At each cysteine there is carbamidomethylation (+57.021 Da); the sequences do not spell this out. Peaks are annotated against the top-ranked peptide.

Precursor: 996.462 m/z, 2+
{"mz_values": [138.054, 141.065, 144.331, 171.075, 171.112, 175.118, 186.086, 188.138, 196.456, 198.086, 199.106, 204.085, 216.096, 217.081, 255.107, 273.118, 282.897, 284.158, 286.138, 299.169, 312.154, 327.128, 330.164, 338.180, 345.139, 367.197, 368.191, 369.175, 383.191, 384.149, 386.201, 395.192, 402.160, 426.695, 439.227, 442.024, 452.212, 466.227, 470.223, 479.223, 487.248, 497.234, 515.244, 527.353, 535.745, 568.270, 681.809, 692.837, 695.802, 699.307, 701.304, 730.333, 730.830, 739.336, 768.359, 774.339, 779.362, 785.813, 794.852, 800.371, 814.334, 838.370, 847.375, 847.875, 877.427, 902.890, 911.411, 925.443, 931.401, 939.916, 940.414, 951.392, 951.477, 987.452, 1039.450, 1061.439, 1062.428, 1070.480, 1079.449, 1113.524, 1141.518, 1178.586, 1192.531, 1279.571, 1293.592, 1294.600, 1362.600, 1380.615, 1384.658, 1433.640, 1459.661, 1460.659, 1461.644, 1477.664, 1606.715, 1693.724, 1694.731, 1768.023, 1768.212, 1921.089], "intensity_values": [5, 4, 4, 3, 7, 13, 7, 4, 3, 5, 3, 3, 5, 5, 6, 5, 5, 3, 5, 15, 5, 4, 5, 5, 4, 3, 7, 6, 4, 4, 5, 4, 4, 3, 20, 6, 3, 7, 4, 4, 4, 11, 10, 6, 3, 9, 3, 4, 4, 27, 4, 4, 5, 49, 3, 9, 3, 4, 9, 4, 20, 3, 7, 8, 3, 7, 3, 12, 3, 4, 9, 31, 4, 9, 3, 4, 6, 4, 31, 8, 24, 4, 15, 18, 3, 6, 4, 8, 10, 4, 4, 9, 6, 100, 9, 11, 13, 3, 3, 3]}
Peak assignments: 175.118 y1 +R; 338.180 y2 +Y; 439.227 y3 +T; 568.270 y4 +E; 699.307 y5 +M; 814.334 y6 +D; 951.392 y7 +H; 1079.449 y8 +Q; 1192.531 y9 +L; 1279.571 y10 +S; 1380.615 y11 +T; 1477.664 y12 +P; 739.336 y12++; 1606.715 y13 +E; 1693.724 y14 +S; 847.375 y14++; 911.411 y15++ +Q; 939.916 y16++ +G; 171.112 b2 +LG; 299.169 b3 +Q; 386.201 b4 +S; 515.244 b5 +E; 800.371 b8 +PTS; 1178.586 b11 +LQH; 1293.592 b12 +D; 1061.439 y8-H2O; 1062.428 y8-NH3; 1362.600 y11-H2O; 681.809 y11-H2O++; 1459.661 y12-H2O; 1460.659 y12-NH3; 730.333 y12-H2O++; 730.830 y12-NH3++; 794.852 y13-H2O++; 838.370 y14-H2O++; 902.890 y15-NH3++; 931.401 y16-NH3++; 368.191 b4-H2O; 369.175 b4-NH3; 497.234 b5-H2O; 487.248 a5; 987.452 parent-H2O++; 186.086 internal GQ; 198.086 internal QS-H2O; 199.106 internal PT; 216.096 internal QS; 217.081 internal SE; 255.107 internal GQS-H2O; 273.118 internal GQS; 286.138 internal PTS; 327.128 internal QSE-H2O; 345.139 internal QSE; 402.160 internal GQSE; 847.875 y14++ 13C; 940.414 y16++ 13C; 1694.731 y14 13C
Peptide candidates:
#1 LGQSEPTSLQHDMETYR [99%]
PTMs: none
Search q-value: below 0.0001
From protein: Transketolase (TKTL2, A0A671USA3)
Residues: 192-208

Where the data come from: The origin of the sample is Sparus aurata. Conditions of this sample: material: skin mucus; treatment: hypoxia. Proteolysis: trypsin. Spectra were acquired on Q Exactive.